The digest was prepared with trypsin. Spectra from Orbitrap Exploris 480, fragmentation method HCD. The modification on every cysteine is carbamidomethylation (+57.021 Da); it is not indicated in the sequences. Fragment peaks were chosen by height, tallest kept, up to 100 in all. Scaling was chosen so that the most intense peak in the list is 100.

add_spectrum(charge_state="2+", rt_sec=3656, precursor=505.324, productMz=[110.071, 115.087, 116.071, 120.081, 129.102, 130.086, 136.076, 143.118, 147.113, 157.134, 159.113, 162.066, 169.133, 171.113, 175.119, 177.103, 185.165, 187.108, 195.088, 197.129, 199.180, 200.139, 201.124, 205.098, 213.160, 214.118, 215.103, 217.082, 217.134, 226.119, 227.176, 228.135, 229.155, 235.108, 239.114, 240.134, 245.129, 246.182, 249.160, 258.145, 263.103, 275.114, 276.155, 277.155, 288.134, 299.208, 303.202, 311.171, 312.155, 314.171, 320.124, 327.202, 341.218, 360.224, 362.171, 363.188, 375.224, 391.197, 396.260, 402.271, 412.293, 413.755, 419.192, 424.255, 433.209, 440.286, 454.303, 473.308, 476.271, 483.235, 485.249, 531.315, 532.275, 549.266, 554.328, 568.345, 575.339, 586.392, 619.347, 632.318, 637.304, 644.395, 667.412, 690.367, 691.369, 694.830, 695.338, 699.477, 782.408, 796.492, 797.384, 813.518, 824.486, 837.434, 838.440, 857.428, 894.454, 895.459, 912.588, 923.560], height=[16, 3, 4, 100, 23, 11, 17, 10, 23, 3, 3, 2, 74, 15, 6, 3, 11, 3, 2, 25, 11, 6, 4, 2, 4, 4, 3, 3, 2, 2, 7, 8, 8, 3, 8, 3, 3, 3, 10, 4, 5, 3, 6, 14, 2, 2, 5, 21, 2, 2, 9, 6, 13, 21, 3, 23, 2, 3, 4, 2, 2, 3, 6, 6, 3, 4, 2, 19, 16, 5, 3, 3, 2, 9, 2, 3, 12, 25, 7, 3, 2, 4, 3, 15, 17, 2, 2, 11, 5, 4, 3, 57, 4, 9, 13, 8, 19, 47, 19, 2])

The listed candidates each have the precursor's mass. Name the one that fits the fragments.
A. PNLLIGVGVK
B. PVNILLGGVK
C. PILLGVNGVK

Pick B, PVNILLGGVK. Count the b and y ions that match: 5 for A, 12 for B and 4 for C.

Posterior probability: 99%
What each peak is: 147.11 y1, 246.18 y2, 303.20 y3, 360.22 y4, 473.31 y5, 586.39 y6, 699.48 y7, 813.52 y8, 912.59 y9, 197.13 b2, 311.17 b3, 424.26 b4, 129.10 y1-H2O, 130.09 y1-NH3, 229.16 y2-NH3, 796.49 y8-NH3, 169.13 a2, 396.26 a4, 214.12 internal-GGV, 228.14 internal-LGG, 327.20 internal-VNI, 341.22 internal-NIL, 440.29 internal-VNIL, 454.30 internal-NILL